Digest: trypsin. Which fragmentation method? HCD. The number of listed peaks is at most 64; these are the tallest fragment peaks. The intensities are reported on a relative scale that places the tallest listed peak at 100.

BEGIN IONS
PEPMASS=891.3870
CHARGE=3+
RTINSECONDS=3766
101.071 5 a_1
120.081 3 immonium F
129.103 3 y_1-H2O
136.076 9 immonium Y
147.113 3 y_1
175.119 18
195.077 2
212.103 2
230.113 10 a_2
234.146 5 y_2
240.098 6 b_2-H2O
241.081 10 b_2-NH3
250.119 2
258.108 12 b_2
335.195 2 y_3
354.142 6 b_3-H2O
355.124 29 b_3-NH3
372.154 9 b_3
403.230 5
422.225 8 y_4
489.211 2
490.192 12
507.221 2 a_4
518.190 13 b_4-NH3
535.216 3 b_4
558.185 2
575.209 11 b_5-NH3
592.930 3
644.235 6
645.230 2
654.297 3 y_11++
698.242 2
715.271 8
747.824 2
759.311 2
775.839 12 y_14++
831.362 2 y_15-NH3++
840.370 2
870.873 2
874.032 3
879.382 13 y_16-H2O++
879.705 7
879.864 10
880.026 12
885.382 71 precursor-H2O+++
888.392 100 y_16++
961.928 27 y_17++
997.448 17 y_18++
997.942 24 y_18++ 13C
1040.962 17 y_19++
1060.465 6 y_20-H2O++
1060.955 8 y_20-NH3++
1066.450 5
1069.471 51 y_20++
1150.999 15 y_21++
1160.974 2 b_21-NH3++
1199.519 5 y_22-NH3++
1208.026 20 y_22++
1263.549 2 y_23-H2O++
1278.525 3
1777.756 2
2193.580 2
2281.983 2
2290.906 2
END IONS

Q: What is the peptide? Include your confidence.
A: QENYGSAFPQGGENRNENEESTSK (0.99)

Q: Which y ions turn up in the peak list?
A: y1, y2, y3, y4, y11, y14, y16, y17, y18, y19, y20, y21 and y22.

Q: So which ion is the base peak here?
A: The ion y_16++ gives the peak at m/z 888.392; it corresponds to the last 16 residues (PQGGENRNENEESTSK), charge 2+.